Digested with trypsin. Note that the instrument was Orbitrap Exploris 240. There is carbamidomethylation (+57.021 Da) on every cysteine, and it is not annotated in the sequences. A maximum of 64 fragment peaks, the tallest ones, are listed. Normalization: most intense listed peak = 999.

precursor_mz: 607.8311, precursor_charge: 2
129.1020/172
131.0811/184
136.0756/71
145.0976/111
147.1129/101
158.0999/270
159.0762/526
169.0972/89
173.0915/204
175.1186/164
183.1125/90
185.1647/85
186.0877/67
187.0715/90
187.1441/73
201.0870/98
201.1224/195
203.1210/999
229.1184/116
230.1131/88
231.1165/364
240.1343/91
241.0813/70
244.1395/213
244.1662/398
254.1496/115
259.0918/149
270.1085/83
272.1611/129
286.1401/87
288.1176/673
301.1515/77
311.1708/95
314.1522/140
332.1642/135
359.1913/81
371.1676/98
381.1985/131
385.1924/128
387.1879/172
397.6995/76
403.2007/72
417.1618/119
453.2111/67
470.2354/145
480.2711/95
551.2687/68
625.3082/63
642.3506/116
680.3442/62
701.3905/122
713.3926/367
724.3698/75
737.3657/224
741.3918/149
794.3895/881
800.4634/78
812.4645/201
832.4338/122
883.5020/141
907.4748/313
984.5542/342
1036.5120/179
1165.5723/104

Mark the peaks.
147.1129 = y1 +K, 244.1662 = y2 +P, 713.3926 = y7, 812.4645 = y8 +V, 883.5020 = y9 +A, 984.5542 = y10 +T, 231.1165 = b2 +MV, 332.1642 = b3 +T, 403.2007 = b4 +A, 129.1020 = y1-18, 314.1522 = b3-18, 385.1924 = b4-18, 203.1210 = a2, 254.1496 = int(VTA-18), 272.1611 = int(VTA), 311.1708 = int(NVP), 371.1676 = int(ANAN)

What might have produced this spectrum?
#1 MVTAVANANVPK [99%]

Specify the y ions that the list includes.
y1, y2, y7, y8, y9 and y10.